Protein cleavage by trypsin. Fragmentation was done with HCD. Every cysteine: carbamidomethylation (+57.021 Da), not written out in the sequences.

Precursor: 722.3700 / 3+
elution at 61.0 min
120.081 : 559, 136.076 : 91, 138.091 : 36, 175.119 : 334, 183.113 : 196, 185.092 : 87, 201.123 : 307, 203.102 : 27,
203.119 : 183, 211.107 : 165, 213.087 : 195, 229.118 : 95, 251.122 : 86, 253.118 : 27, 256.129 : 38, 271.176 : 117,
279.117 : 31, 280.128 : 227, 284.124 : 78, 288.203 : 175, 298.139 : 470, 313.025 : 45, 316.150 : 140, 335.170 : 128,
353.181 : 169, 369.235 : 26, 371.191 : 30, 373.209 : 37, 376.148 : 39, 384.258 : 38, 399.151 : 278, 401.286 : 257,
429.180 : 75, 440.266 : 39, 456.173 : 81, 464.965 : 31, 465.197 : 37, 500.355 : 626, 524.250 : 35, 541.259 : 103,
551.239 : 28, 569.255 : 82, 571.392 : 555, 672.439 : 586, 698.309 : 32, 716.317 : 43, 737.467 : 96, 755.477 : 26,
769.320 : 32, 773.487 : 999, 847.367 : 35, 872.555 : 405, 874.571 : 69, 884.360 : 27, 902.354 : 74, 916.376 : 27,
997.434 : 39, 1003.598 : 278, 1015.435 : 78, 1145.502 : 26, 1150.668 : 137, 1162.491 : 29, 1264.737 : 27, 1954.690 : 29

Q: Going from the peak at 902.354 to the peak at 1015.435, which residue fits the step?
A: The residue matching the gap of 113.081 is leucine or isoleucine (L/I), residue mass 113.084.

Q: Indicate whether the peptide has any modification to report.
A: No modification to report.

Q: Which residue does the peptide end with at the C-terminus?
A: R, that is, arginine.

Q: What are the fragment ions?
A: y(1) +R = 175.119, y(2) +I = 288.203, y(3) +I = 401.286, y(4) +V = 500.355, y(5) +A = 571.392, y(6) +T = 672.439, y(7) +T = 773.487, y(8) +V = 872.555, y(9) +M = 1003.598, y(10) +F = 1150.668, b(2) +EV = 229.118, b(3) +S = 316.150, b(9) = 902.354, b(10) +L = 1015.435, y(2)-NH3 = 271.176, y(3)-NH3 = 384.258, y(7)-H2O = 755.477, b(2)-H2O = 211.107, b(3)-H2O = 298.139, b(4)-H2O = 429.180, b(10)-H2O = 997.434, a(2) = 201.123, internal PD-CO = 185.092, internal TT = 203.102, internal PD = 213.087, internal FM-CO = 251.122, internal FM = 279.117, internal PDA = 284.124, internal VTTA = 373.209, internal PDAD = 399.151, internal PDADG = 456.173, internal PDADGL = 569.255, imm F = 120.081

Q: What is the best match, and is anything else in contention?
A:
1. EVSMPDADGLFMVTTAVIIR, good

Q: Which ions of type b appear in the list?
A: b2, b3, b9 and b10.

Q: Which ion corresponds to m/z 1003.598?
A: What appears at m/z 1003.598 is y(9), namely the last 9 residues (MVTTAVIIR), charge 1+.